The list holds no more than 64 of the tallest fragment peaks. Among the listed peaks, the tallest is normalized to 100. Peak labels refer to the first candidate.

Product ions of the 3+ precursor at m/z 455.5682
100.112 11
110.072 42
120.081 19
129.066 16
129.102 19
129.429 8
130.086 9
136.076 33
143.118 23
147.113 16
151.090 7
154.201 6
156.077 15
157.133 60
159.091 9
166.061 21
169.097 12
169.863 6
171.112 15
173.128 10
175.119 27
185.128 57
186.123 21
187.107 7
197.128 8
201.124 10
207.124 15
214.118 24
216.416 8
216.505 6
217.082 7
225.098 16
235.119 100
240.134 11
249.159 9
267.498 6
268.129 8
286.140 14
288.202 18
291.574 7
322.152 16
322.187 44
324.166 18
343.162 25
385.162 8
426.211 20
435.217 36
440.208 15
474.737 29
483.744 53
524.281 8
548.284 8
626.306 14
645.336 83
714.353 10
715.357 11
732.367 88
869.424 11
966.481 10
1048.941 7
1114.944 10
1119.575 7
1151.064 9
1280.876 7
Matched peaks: 175.119 y(1), 322.187 y(2), 548.284 y(4), 645.336 y(5), 732.367 y(6), 869.424 y(7), 435.217 y(7)++, 966.481 y(8), 483.744 y(8)++, 626.306 y(11)++, 185.128 b(2), 714.353 y(6)-H2O, 426.211 y(7)-H2O++, 474.737 y(8)-H2O++, 157.133 a(2), 143.118 int AV-CO, 171.112 int AV, 207.124 int PH-CO, 225.098 int HS, 235.119 int PH, 286.140 int AVD, 322.152 int PHS, 110.072 imm(H), 120.081 imm(F)
Rank 1: LAVDPHSPPEFR (high)
Mods: none; Elemental formula: C62H93N17O18; Calculated mass: 1363.6884 Da; Mass error: -4.2 ppm; Explained intensity: 63%; Bonds covered: 9 of 11; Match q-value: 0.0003

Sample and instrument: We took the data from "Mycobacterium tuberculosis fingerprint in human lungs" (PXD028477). The study covers Homo sapiens and Mycobacterium tuberculosis H37Rv. Conditions of this sample: material: exhaled breath condensate; extract: total protein, trypsin digest. enzyme=trypsin. Source instrument: Q Exactive HF-X.